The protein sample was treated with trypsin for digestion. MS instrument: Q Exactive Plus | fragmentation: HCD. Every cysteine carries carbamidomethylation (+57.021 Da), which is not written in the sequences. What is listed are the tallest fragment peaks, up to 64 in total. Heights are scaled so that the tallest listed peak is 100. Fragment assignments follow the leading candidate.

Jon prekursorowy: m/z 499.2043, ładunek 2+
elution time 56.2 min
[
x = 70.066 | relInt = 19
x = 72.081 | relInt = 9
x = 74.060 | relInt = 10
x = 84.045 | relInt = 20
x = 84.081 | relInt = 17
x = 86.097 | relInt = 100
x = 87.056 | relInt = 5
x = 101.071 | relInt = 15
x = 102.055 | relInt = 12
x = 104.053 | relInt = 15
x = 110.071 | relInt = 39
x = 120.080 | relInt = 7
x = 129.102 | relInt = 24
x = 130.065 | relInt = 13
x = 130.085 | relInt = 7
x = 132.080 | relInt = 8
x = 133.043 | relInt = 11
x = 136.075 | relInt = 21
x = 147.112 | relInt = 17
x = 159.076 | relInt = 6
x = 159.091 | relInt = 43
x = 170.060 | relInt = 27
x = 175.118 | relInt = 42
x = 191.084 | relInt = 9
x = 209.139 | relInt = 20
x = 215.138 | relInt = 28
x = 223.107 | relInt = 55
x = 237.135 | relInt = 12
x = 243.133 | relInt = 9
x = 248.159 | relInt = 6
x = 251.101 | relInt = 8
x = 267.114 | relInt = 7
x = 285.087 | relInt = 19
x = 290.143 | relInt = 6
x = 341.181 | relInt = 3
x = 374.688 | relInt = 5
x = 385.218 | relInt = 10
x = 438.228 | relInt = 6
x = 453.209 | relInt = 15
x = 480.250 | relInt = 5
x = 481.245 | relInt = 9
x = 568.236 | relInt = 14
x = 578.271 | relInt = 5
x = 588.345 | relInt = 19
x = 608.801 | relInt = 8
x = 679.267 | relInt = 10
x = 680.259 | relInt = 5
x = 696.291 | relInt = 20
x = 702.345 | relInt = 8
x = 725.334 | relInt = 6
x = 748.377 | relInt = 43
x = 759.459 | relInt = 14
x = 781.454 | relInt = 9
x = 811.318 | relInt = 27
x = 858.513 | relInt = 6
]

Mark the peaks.
84.05 imm(Q-17); 101.07 imm(Q); 136.08 imm(Y); 159.09 imm(W); 175.12 y1; 290.14 y2; 453.21 y3; 568.24 y4; 679.27 y5-17; 696.29 y5; 811.32 y6

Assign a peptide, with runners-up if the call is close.
WDQDYDR (0.99)